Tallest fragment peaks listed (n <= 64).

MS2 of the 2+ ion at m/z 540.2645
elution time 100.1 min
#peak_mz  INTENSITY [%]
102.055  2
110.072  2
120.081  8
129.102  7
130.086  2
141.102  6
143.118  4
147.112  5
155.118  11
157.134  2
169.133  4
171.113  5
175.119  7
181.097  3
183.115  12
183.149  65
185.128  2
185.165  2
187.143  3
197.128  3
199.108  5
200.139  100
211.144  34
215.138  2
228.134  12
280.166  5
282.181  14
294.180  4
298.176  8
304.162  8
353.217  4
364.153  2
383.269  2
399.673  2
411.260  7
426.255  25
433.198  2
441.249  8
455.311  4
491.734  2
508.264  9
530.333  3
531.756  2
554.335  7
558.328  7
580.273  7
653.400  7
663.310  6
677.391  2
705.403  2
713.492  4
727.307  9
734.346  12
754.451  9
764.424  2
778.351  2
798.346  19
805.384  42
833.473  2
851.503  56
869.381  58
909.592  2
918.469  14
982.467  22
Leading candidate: PLAAM(+15.99)FEER
Confidence: 99%
Modified residues: oxidation on M5 | Chemical formula: C47H74N12O15S | Calculated monoisotopic mass: 1078.5117 Da | Precursor error: +2.5 ppm | Explained intensity: 49% | Bond coverage: 8 of 8 | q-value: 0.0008 | Measured neutral mass: 1078.514 Da | Stretches of unproven order: none
What each peak is:
m/z 102.055: imm E
m/z 120.081: imm F
m/z 175.119: y1
m/z 183.149: a2
m/z 211.144: b2
m/z 282.181: b3
m/z 304.162: y2
m/z 353.217: b4
m/z 364.153: y5^2
m/z 399.673: y6^2
m/z 433.198: y3
m/z 491.734: y8^2
m/z 508.264: parent-CH4SO^2
m/z 531.756: parent-NH3^2
m/z 580.273: y4
m/z 663.310: y5-CH4SO
m/z 727.307: y5
m/z 734.346: y6-CH4SO
m/z 798.346: y6
m/z 805.384: y7-CH4SO
m/z 869.381: y7
m/z 918.469: y8-CH4SO
m/z 982.467: y8

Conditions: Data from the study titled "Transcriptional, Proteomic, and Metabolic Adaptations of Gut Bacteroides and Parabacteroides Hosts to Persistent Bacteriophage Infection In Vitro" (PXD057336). Proteolytic enzyme: trypsin. Acquisition: HCD on Orbitrap Exploris 480.